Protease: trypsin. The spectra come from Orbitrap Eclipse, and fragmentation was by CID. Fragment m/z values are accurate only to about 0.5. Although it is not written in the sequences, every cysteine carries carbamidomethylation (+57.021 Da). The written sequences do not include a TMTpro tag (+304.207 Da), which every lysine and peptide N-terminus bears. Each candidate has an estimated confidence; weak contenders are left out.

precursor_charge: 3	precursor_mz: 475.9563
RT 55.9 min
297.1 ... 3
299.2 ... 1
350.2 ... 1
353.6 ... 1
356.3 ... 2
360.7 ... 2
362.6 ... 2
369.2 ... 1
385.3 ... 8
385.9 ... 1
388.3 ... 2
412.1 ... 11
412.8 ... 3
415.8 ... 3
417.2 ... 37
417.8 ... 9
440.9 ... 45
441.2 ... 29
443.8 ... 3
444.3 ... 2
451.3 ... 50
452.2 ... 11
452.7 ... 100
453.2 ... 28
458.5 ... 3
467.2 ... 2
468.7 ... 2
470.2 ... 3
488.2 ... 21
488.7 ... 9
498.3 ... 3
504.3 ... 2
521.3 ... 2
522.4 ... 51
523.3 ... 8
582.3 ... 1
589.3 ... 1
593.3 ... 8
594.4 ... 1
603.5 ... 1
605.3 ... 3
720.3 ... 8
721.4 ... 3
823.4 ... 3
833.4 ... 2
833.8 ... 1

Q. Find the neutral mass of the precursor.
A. The neutral mass is 1424.847 Da, from (m/z − 1.00728) × 3.

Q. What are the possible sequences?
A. NSVDLAAK
Confidence: very high

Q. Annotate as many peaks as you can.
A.
ion	m/z
b6^2+	452.7
y2	522.4
y1	451.3
b5^2+	417.2
y1 M+1	452.2
b7^2+	488.7
y2 M+1	523.3
b4	720.3
y3	593.3
b4 M+1	721.4
y3^2+	297.1
b6-H2O^2+	443.8
b3	605.3
b5	833.4
y3 M+1	594.4

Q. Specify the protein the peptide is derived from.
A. Branched-chain amino acid ABC transporter, amino acid-binding protein (KY5_1964, A0A291Q5U5), residues 62 to 69.

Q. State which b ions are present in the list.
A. b3, b4, b5, b6 and b7.

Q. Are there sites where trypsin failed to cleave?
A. There are none.

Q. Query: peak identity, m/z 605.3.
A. The ion b3 gives the peak at m/z 605.3; it corresponds to the first 3 residues (NSV), charge 1+.